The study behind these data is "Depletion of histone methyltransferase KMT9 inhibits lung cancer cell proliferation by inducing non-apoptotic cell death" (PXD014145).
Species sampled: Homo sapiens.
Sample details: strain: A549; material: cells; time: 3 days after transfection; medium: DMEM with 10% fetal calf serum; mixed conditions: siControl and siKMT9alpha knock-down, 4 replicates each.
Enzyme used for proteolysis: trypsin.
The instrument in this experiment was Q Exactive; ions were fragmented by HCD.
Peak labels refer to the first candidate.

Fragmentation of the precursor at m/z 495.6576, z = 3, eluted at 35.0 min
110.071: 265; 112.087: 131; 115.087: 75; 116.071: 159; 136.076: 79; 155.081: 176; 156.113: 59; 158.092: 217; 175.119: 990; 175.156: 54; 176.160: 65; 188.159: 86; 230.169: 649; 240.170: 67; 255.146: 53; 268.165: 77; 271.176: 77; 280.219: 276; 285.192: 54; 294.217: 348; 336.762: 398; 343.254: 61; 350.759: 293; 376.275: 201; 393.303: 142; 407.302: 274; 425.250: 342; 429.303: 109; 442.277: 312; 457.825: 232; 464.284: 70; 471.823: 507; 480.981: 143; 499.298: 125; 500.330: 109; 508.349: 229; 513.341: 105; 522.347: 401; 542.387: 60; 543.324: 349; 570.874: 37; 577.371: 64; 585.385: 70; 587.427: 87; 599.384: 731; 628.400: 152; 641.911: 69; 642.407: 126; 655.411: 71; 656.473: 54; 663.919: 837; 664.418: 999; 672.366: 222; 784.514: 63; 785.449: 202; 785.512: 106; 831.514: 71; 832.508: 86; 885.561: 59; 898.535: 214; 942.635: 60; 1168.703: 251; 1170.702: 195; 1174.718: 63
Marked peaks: 112.09 Imm-R-NH3; 155.08 int. PG; 158.09 y1-NH3; 175.12 y1; 230.17 tag ion; 268.17 int. PGI; 271.18 y2-NH3; 294.22 b1++; 350.76 b2++; 407.30 b3++; 425.25 y4-NH3; 442.28 y4; 471.82 b4++; 513.34 b5-H2O++; 522.35 b5++; 543.32 y5; 570.87 b6++; 587.43 b1; 599.38 b7++; 672.37 y6; 785.45 y7; 898.54 y8; 942.64 b4
What it could be:
1. (tmt)-K(tmt)IIETPGIR [0.99]
Modifications: a TMT 6/10/11-plex tag on the N-terminus and a TMT 6/10/11-plex tag on K1 | Protein match: Leucine-rich PPR motif-containing protein, mitochondrial (LRPPRC, P42704) | Position in protein: 909-917 | Species: Homo sapiens | Observed mass: 1483.951 Da | Order not shown by the fragments: none